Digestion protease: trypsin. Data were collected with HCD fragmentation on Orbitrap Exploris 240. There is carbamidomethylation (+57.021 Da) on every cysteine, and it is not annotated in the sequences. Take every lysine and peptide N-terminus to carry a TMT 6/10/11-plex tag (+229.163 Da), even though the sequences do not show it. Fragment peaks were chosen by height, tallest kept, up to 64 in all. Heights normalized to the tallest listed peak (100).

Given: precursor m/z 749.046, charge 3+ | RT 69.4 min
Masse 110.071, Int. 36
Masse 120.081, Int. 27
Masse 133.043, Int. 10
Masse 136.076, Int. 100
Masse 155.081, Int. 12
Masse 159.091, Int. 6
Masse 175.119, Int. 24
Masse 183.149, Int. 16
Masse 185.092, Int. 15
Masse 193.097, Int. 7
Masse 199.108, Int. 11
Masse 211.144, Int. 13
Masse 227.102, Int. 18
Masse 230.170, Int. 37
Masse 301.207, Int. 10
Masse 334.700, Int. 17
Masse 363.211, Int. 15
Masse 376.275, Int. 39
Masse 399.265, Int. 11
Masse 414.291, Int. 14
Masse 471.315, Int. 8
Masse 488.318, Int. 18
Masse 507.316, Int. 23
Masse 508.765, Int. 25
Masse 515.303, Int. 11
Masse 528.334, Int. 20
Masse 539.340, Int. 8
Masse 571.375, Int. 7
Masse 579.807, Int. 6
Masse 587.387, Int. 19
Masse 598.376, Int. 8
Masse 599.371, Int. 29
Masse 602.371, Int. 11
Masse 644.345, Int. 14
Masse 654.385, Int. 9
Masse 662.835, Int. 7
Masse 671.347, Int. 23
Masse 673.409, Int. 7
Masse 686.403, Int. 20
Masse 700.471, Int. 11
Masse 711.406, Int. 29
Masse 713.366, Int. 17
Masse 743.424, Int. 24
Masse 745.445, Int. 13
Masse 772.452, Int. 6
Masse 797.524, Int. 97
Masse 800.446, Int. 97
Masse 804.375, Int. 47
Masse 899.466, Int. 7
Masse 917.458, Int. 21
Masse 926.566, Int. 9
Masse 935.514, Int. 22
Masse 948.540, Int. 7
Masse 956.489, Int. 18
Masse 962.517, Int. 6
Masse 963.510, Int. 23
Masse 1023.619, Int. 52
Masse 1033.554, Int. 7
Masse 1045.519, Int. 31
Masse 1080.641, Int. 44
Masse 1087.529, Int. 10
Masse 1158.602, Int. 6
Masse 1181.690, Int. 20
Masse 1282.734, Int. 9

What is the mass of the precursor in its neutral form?
First m/z − 1.00728, then × 3: 2244.116 Da.

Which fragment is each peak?
120.08 [immonium F], 133.04 [immonium C(cam)], 230.17 [tag ion], 376.28 [y1], 507.32 [y2], 515.30 [b3], 644.35 [b4], 654.39 [y3], 711.41 [y4], 804.38 [b5], 899.47 [y6], 917.46 [b6], 956.49 [y7], 1045.52 [b7], 1087.53 [y8], 1158.60 [b8]

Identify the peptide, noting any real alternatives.
VADECIQIMGGMGFMK
Match confidence: high
Runners-up: none
Further peaks fit a co-eluting peptide: ALGGASGGYTTGPEPLVSLLR [z=3] - 175.12 [y1], 414.29 [b2], 471.32 [b3], 488.32 [y4], 528.33 [b4], 587.39 [y5], 599.37 [b5], 686.40 [b6], 700.47 [y6], 743.42 [b7], 797.52 [y7], 800.45 [b8], 926.57 [y8], 963.51 [b9], 1023.62 [y9], 1080.64 [y10], 1181.69 [y11], 1282.73 [y12]